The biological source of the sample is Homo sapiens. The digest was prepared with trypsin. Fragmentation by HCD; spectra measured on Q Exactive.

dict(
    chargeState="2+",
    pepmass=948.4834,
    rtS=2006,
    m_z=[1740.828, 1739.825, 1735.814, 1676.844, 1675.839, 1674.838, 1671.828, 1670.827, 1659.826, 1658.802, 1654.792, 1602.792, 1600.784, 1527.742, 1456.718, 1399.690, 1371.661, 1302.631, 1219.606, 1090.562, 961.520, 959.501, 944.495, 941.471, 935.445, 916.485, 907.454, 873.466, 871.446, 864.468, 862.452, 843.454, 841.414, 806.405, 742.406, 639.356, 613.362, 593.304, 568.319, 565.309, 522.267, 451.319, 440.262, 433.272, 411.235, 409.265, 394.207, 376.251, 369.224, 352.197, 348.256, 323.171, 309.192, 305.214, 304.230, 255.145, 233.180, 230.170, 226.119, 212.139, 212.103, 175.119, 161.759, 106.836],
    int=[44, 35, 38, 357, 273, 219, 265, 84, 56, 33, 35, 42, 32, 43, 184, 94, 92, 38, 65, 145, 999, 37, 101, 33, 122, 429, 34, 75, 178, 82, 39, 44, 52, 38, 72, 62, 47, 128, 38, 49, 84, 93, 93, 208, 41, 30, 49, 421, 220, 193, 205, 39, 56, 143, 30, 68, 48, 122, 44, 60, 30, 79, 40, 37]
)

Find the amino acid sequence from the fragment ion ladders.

In neutral form, the 2+ precursor at m/z 948.4834 has a mass of 1894.952 Da.

We read the y series from the C-terminus, starting from water plus a proton (19.018):
y1 175.119: +156.101 = R
y3 369.224: +194.105 = a gap consistent with P + P
y4 440.262: +71.038 = A
y5 568.319: +128.057 = Q
y6 639.356: +71.037 = A
y8 864.468: +225.112 = a mass that would fit P + Q
y9 961.520: +97.052 = P
y10 1090.562: +129.042 = E
y11 1219.606: +129.044 = E
From the last y ion to the intact peptide (MH+): 676.35 = a gap consistent with W + W, after taking off the terminal +304.21

b ladder as read from the N-terminus, with a proton (1.007) as the base:
b1 376.251: +375.244 = A with the terminal +304.21
b2 433.272: +57.021 = G
b? 806.405: +373.133 = a gap, not read here
b? 935.445: +129.040 = E
b? 1527.742: +592.297 = a gap, not read here
Remainder from the last b ion to MH+ minus water: 350.21 = a gap, not read here

From b 433.272, y 1219.606 and the neutral mass: 244.09 = a mass that would fit D + E, or M(+15.99) + P

From these steps alone: (+304.21)-AG(244.09 Da)EEP(225.112 Da)AQA(194.105 Da)R.

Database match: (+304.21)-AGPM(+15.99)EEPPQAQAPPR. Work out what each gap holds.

244.09: PM(+15.99), 244.088 by calculation
225.112: PQ, 225.111 by calculation
194.105: PP, 194.106 by calculation
Calculated mass 1894.953 Da; observed 1894.952 Da.

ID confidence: 99%
Fragment assignments: y1 175.12; y3 369.22; y4 440.26; y5 568.32; y6 639.36; y8 864.47; y9 961.52; y10 1090.56; y11 1219.61; b1 376.25; b2 433.27; b5 806.41; b6 935.45; b12 1527.74; y2-17 255.15; y3-17 352.20; y9-17 944.50; y13-64 1399.69; y14-64 1456.72; b4-64 613.36; b5-64 742.41; b6-64 871.45; a1 348.26; a6 907.45; prec-64^2 916.49; int PQ 226.12; int PPQ 323.17; int PPQA 394.21; int PPQAQ 522.27; int PPQAQA 593.30; intact tag 305.21